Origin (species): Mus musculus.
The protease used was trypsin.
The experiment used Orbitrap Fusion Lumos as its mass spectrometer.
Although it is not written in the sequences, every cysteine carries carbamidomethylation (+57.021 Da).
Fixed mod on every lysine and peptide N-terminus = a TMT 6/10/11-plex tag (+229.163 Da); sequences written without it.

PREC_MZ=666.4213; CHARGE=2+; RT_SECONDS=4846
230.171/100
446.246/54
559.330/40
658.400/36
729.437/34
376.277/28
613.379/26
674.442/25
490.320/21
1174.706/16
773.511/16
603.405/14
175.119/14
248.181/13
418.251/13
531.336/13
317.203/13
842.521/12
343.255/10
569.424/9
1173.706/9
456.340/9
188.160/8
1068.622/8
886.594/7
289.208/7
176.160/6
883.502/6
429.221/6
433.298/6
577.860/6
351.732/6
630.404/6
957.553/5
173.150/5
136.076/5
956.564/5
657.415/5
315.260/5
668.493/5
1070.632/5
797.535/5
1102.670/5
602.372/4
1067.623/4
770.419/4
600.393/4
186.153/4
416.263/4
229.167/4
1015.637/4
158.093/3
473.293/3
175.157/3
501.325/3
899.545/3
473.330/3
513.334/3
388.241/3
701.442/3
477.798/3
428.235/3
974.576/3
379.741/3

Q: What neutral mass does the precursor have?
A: The neutral mass is 1330.828 Da, from (m/z − 1.00728) × 2.

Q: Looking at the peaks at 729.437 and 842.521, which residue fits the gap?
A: Peak-to-peak difference 113.084; matches leucine or isoleucine (L/I), residue mass 113.084.

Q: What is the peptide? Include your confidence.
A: SEIVALNK
Assignment confidence: confident, 99%
Competing matches: nothing close

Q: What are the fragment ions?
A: y1 (376.277); y2 (490.320); y3 (603.405); y4 (674.442); y5 (773.511); y6 (886.594); y7 (1015.637); b1 (317.203); b2 (446.246); b3 (559.330); b4 (658.400); b5 (729.437); b6 (842.521); b7 (956.564); y2-NH3 (473.293); b2-H2O (428.235); a1 (289.208); a2 (418.251); a3 (531.336); a4 (630.404); a5 (701.442); precursor-H2O++ (657.415); tag ion (230.171)

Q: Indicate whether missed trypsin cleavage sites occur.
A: Missed sites: 0.

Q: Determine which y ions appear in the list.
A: y1, y2, y3, y4, y5, y6 and y7.

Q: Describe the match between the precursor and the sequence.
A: m/z calculated: 666.4186. Resulting error: +4.1 ppm.

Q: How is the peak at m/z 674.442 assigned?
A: The peak at m/z 674.442 comes from y4, that is, the last 4 residues (ALNK), charge 1+.